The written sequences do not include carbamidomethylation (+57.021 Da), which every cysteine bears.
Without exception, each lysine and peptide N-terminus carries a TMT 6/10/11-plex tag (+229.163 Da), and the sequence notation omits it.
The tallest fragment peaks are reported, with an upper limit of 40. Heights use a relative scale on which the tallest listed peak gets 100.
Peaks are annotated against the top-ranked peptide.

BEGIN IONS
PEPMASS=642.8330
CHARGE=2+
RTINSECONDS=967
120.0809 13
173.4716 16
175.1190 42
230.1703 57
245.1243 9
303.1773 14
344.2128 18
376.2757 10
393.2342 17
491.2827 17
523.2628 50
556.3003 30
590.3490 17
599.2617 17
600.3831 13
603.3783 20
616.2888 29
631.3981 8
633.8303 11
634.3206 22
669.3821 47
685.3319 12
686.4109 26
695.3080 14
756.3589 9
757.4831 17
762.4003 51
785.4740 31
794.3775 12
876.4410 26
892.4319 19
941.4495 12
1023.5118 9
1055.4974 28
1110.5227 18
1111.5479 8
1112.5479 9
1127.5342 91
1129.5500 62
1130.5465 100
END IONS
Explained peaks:
ion	m/z
y1 +R	175.12
y4 +NFS	523.26
y6 +GD	695.31
y7 +V	794.38
y8 +F	941.45
b1 +N	344.21
b2 +F	491.28
b3 +V	590.35
b5 +GD	762.40
b6 +N	876.44
b7 +F	1023.51
y2-NH3	245.12
p-H2O 2+	633.83
p-NH3 2+	634.32
immonium F	120.08
whole tag	230.17
Candidate peptides: {"NFVGDNFSR": "confident, 99%"}
Formula: C54[13C]4H86N15[15N]O17 | Calculated monoisotopic mass: 1283.6461 Da | Error: +4.1 ppm | Explained intensity: 37% | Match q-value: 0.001 | From protein: PDZ domain-containing protein (CHLRE_01g031100v5, A0A2K3E6S5) | Position in protein: 236-244 | Taxon: Chlamydomonas reinhardtii | Observed mass: 1283.651 Da | Order taken from the database: G4-D5

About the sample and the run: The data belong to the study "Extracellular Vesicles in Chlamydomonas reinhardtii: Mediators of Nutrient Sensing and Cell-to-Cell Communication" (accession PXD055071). organism=Chlamydomonas reinhardtii. The sample: material: extracellular vesicles from culture medium. Enzyme: trypsin. Peptides were fragmented with HCD and the spectra were recorded on Orbitrap Fusion.